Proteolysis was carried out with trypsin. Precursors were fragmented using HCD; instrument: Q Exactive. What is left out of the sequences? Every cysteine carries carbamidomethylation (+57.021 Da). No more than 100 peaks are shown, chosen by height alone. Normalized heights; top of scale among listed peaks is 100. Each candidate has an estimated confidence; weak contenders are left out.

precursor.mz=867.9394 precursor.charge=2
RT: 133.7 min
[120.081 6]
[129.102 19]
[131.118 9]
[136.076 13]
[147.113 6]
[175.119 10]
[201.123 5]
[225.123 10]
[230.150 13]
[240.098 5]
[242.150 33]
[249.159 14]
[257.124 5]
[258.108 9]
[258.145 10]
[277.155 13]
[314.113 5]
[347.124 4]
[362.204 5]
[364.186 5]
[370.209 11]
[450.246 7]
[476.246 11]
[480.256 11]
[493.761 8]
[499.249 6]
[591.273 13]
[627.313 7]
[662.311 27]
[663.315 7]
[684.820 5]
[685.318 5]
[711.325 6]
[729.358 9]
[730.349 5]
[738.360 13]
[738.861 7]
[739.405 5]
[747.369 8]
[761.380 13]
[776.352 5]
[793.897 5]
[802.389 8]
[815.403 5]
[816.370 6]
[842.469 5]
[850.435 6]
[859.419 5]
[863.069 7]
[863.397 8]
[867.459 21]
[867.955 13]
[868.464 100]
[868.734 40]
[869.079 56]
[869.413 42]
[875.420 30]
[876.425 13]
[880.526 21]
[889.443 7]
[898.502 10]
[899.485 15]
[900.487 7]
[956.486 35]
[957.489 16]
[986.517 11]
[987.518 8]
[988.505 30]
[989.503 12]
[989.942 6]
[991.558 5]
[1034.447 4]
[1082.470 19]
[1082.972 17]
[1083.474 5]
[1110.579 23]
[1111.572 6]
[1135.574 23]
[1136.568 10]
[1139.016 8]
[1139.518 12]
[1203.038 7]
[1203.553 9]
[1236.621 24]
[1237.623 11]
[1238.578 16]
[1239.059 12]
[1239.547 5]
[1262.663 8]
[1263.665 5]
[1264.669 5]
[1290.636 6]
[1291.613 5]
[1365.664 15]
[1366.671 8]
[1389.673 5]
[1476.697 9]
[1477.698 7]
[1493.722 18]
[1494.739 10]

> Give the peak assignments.
imm F	120.081
y1-H2O	129.102
y1	147.113
y2-NH3	201.123
b2-NH3	225.123
internal QE-H2O	240.098
b2	242.150
internal QQ	257.124
internal QE	258.108
y3-NH3	258.145
y4	362.204
b3	370.209
y5	476.246
b4	499.249
y6	591.273
y7	662.311
y7 iso1	663.315
b6-H2O	729.358
y14-H2O^2	738.360
y14-H2O^2 iso1	738.861
b6	747.369
y8	761.380
y15-H2O^2	802.389
precursor-NH3^2	859.419
y9	875.420
y9 iso1	876.425
b8-H2O	956.486
b8-H2O iso1	957.489
y10	988.505
y10 iso1	989.503
y11	1135.574
y11 iso1	1136.568
y12	1236.621
y12 iso1	1237.623
y13	1365.664
y13 iso1	1366.671
y14-NH3	1476.697
y14-NH3 iso1	1477.698
y14	1493.722

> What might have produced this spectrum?
IQQETFLNVADNSGAK
Confidence: very high

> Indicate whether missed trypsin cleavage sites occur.
Missed sites: 0.

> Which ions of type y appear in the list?
y1, y4, y5, y6, y7, y8, y9, y10, y11, y12, y13 and y14.